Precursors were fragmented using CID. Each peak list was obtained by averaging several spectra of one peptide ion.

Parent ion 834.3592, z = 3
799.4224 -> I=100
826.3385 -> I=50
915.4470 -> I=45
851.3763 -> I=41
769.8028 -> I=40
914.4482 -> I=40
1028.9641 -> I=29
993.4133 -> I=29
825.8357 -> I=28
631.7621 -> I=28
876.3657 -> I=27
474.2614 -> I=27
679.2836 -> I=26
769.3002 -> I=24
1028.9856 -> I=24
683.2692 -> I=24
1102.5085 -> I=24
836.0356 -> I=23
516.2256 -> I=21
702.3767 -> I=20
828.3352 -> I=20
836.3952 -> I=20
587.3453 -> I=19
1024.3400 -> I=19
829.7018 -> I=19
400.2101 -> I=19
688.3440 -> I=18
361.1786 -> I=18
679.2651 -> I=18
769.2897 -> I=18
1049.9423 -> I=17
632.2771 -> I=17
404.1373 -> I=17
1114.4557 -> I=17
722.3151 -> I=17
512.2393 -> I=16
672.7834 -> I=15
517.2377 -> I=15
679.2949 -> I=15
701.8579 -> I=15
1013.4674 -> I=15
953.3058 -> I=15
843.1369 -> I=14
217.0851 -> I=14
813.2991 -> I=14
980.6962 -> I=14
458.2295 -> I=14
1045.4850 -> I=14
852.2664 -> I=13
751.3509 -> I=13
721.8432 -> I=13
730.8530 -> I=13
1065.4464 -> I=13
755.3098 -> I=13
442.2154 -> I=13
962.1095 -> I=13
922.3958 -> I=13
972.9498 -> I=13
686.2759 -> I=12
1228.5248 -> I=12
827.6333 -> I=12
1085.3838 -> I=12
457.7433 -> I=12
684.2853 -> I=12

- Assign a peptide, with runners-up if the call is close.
  SEGEIYATLC[+57.0215]DC[+57.0215]GMDPDIAVER, probability 0.99

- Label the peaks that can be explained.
  474.2614 [y4] | 587.3453 [y5] | 702.3767 [y6] | 799.4224 [y7] | 400.2101 [y7²⁺] | 914.4482 [y8] | 1045.4850 [y9] | 1102.5085 [y10] | 631.7621 [y11²⁺] | 769.3002 [y13²⁺] | 825.8357 [y14²⁺] | 876.3657 [y15²⁺] | 993.4133 [y17²⁺] | 1049.9423 [y18²⁺] | 1114.4557 [y19²⁺] | 217.0851 [b2] | 516.2256 [b5] | 679.2949 [b6] | 851.3763 [b8] | 828.3352 [parent-H2O³⁺] | 769.8028 [y13²⁺ M+1] | 826.3385 [y14²⁺ M+1] | 915.4470 [y8 M+1]

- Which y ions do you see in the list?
  y4, y5, y6, y7, y8, y9, y10, y11, y13, y14, y15, y17, y18 and y19.

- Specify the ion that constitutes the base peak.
  m/z: 799.4224 | Ion: y7 | Description: the last 7 residues (PDIAVER), charge 1+